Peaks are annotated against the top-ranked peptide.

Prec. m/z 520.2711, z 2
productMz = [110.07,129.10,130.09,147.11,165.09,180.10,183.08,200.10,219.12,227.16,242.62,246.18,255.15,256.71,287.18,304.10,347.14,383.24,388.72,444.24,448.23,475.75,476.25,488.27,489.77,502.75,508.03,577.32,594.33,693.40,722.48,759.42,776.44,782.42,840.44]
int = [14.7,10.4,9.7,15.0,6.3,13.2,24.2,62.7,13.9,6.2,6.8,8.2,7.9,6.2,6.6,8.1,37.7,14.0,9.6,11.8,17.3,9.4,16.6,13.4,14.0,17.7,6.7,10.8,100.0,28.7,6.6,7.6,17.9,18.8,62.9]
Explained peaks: 147.11 (y1 +K), 246.18 (y2 +V), 383.24 (y3 +H), 594.33 (y5 +PN), 693.40 (y6 +V), 840.44 (y7 +M[Oxidation]), 200.10 (b2 +AQ), 347.14 (b3 +M[Oxidation]), 129.10 (y1-H2O), 130.09 (y1-NH3), 577.32 (y5-NH3), 776.44 (y7-CH4SO), 183.08 (b2-NH3), 488.27 (precursor-CH4SO^2), 448.23 (int(VPNH)), 110.07 (H immonium)
Rank 1: AQM[Oxidation]VPNHVK - very high, 99%
Molecular formula: C44H74N14O13S
Share of listed intensity explained: 70%
Backbone bonds with an ion: 6 of 8
Neutral mass: 1038.528 Da

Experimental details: Material from Rattus norvegicus was analysed. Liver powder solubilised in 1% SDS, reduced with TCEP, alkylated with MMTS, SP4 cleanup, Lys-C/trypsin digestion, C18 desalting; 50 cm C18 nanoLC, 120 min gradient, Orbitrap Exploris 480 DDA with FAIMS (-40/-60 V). The sample: strain: BXH6 recombinant inbred; material: liver; genotype: Tuft1 nonsense mutant. For digestion, trypsin was used. Data were collected with HCD fragmentation on Orbitrap Exploris 480.